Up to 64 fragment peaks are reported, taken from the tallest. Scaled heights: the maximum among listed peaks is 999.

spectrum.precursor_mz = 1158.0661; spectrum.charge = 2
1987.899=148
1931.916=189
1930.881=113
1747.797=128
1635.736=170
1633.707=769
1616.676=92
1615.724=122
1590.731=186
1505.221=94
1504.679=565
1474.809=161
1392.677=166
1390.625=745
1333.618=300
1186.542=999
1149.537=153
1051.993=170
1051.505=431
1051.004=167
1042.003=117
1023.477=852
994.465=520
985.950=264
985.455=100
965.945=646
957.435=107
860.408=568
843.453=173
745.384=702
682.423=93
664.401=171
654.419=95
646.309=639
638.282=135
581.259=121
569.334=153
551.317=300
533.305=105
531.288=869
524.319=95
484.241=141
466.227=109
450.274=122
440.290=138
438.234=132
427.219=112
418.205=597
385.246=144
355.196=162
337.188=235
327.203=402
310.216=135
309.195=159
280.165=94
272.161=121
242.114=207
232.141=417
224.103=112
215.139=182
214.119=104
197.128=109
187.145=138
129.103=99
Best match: LTIGPSIENGFYYDVDLGEGR
Conf.: 99%
Elemental formula: C104H155N25O35 | Share of listed intensity explained: 76% | Protein's organism: Cellulophaga lytica
Assignments: 232.14 (y2), 418.21 (y4), 531.29 (y5), 646.31 (y6), 745.38 (y7), 860.41 (y8), 1023.48 (y9), 1186.54 (y10), 1333.62 (y11), 1390.63 (y12), 1504.68 (y13), 1633.71 (y14), 1930.88 (y17), 965.95 (y17++), 1987.90 (y18), 994.47 (y18++), 1051.00 (y19++), 215.14 (b2), 385.25 (b4), 569.33 (b6), 682.42 (b7), 1615.72 (y14-H2O), 1616.68 (y14-NH3), 957.44 (y17-NH3++), 985.46 (y18-H2O++), 985.95 (y18-NH3++), 1042.00 (y19-H2O++), 197.13 (b2-H2O), 310.22 (b3-H2O), 551.32 (b6-H2O), 664.40 (b7-H2O), 187.15 (a2), 654.42 (a7), 1149.54 (precursor-NH3++), 224.10 (internal-GPS-H2O), 242.11 (internal-GPS), 272.16 (internal-TIG), 355.20 (internal-IGPS), 427.22 (internal-PSIE)

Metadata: Species listed for the study: Cellulophaga lytica and Pseudosulfitobacter pseudonitzschiae. Conditions of this sample: material: cells from agar colonies; medium: RMAR agar (1.2% agar). Cleavage enzyme: trypsin. MS instrument: Orbitrap Exploris 480 | fragmentation: HCD.